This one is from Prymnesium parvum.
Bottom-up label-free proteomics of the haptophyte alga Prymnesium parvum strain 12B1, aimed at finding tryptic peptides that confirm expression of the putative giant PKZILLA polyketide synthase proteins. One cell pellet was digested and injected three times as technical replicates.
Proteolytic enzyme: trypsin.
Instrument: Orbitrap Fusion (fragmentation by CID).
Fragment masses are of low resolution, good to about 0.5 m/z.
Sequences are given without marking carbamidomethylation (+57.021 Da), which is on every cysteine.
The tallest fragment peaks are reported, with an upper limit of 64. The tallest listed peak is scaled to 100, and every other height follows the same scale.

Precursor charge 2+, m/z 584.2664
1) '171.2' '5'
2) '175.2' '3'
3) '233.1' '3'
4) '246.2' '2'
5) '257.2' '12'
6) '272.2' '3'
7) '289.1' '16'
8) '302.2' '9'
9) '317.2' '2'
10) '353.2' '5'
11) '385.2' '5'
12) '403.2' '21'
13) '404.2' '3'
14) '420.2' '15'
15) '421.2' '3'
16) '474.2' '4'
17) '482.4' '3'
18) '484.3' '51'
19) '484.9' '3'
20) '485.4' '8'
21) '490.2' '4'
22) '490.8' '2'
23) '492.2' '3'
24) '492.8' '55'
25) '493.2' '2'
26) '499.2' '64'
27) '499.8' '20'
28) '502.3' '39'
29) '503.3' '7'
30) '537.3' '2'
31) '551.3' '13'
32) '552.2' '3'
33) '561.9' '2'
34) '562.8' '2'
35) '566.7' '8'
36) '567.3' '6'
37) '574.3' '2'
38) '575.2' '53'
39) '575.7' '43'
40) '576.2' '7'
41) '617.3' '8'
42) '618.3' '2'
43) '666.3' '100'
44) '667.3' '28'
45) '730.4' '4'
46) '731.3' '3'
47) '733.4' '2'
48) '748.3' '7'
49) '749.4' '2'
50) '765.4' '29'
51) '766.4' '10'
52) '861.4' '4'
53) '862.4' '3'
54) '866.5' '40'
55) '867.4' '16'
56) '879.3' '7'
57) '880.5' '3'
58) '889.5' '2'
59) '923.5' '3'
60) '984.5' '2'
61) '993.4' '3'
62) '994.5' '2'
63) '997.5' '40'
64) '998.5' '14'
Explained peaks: 175.2 = y1 +R | 289.1 = y2 +N | 420.2 = y3 +M | 551.3 = y4 +M | 666.3 = y5 +D | 765.4 = y6 +V | 866.5 = y7 +T | 997.5 = y8 +M | 499.2 = y8++ | 171.2 = b2 +AV | 302.2 = b3 +M | 403.2 = b4 +T | 502.3 = b5 +V | 617.3 = b6 +D | 879.3 = b8 +MM | 993.4 = b9 +N | 272.2 = y2-NH3 | 385.2 = b4-H2O | 484.3 = b5-H2O | 730.4 = b7-H2O | 861.4 = b8-H2O | 575.2 = prec-H2O++ | 404.2 = b4 iso1 | 421.2 = y3 iso1 | 503.3 = b5 iso1 | 552.2 = y4 iso1 | 618.3 = b6 iso1 | 667.3 = y5 iso1 | 731.3 = b7-H2O iso1 | 766.4 = y6 iso1 | 867.4 = y7 iso1 | 880.5 = b8 iso1 | 998.5 = y8 iso1
Suggested sequence: AVMTVDMMNR - 99%
Error: -5.5 ppm | Bonds covered: 8 of 9 | Protein: Uncharacterized protein (AB1Y20_020104, A0AB34JWF3) | Taxon: Prymnesium parvum | Precursor neutral mass: 1166.518 Da | Order taken from the database: A1-V2